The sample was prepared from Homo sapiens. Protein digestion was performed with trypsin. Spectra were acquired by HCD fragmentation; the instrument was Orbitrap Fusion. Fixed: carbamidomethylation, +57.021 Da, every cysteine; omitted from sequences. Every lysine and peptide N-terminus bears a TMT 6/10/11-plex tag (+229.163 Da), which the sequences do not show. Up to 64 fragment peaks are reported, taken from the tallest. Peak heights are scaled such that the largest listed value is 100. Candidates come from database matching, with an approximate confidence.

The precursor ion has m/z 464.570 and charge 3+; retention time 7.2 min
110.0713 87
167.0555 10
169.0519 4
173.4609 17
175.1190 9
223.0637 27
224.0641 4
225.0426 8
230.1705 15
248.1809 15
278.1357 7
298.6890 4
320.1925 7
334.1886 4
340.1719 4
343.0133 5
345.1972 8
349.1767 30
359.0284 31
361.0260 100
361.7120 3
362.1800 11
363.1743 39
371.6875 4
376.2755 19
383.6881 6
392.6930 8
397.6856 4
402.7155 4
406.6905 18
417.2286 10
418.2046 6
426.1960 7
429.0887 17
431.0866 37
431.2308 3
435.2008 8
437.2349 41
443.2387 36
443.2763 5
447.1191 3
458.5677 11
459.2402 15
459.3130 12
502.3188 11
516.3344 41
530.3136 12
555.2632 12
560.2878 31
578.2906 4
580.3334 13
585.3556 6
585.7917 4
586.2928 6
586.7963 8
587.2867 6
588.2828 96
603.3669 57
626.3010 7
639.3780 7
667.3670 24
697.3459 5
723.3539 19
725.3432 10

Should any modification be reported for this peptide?
Yes, list oxidation on M7.

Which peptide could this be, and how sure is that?
DNEHSGM(ox)K
Assignment confidence: firm
Also possible: none found

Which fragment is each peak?
110.0713 → immonium H
230.1705 → whole tag
334.1886 → y4²⁺
345.1972 → b1
363.1743 → b4²⁺
376.2755 → y1
397.6856 → b5-H2O²⁺
402.7155 → y5²⁺
406.6905 → b5²⁺
426.1960 → b6-H2O²⁺
435.2008 → b6²⁺
443.2387 → parent-CH4SO³⁺
458.5677 → parent-H2O³⁺
459.2402 → b2
459.3130 → y2-CH4SO
516.3344 → y3-CH4SO
560.2878 → a3
580.3334 → y3
588.2828 → b3
603.3669 → y4-CH4SO
667.3670 → y4
697.3459 → a4
725.3432 → b4

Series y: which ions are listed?
y1, y3, y4 and y5.

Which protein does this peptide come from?
Sperm-associated microtubule inner protein 4 (SPMIP4, Q8N865), residues 570 to 577.

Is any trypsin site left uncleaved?
Missed sites: 0.